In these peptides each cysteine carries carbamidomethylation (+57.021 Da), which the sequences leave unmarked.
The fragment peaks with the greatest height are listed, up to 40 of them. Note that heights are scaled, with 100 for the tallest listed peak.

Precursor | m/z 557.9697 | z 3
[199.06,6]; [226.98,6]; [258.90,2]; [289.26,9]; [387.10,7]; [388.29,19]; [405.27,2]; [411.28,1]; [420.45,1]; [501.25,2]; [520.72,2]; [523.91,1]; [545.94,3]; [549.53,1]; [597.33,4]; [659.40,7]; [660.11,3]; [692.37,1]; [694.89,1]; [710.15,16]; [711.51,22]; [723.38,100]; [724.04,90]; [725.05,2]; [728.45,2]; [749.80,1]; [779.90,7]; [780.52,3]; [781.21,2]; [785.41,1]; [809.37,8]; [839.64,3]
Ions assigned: a2 at 199.06, b2 at 226.98, y9^2+ at 545.94, y11^2+ at 659.40, b7 at 711.51, y13^2+ at 723.38, y14^2+ at 779.90
Proposed peptide: LLGANLETIEKAEDR
Certainty: 0.99
Molecular formula: C71H122N20O26; Monoisotopic mass: 1670.8839 Da; Explained intensity: 45%; Bonds covered: 5 of 14; Precursor neutral mass: 1670.887 Da; Residues the ladder does not order: G3-A4, N5-L6, T8-R15

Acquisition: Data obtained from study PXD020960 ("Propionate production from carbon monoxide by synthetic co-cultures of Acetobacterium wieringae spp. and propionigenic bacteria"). Organisms in this study: Acetobacterium wieringae and Anaerotignum neopropionicum DSM 3847. Conditions of this sample: strain: Acetobacterium wieringae strain JM + Anaerotignum neopropionicum DSM 3847; material: cell pellet; treatment: carbon monoxide with 20 mM acetate; medium: basal medium with 1 mM formate, 0.1 g/L yeast extract, 20 mM acetate, CO/N2/CO2 (50:30:20) headspace; time: day 4; extract: SDS lysate, in-gel trypsin digest; fraction: gel slice 1. Digest: trypsin. The fragmentation method was CID, and the measurements were made on LTQ Orbitrap. Fragment tolerance: 0.5 m/z.